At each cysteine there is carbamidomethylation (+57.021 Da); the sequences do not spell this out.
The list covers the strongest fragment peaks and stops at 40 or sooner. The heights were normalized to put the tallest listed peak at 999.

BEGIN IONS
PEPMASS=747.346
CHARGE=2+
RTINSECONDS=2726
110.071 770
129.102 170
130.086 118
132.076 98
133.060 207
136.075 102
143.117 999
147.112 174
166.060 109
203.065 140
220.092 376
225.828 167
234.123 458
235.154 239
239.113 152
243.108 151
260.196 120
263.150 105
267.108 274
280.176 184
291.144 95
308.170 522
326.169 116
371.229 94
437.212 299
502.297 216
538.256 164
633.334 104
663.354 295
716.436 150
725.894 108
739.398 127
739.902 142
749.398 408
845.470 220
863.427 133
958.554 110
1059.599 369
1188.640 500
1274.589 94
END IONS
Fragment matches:
y2: 220.092
y1: 133.060
y2-NH3: 203.065
b11: 1274.589
ID: IQSETNQCSLISN 60%
Precursor neutral mass: 1492.677 Da

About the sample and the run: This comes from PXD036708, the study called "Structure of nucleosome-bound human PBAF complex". Material from Homo sapiens was analysed. Recorded for this sample: strain: Expi293F; material: purified recombinant PBAF complex bound to acetylated nucleosome; treatment: DSS cross-linking with ADP-BeF3. The digesting enzyme was trypsin. Fragment spectra were generated by HCD and measured on Q Exactive.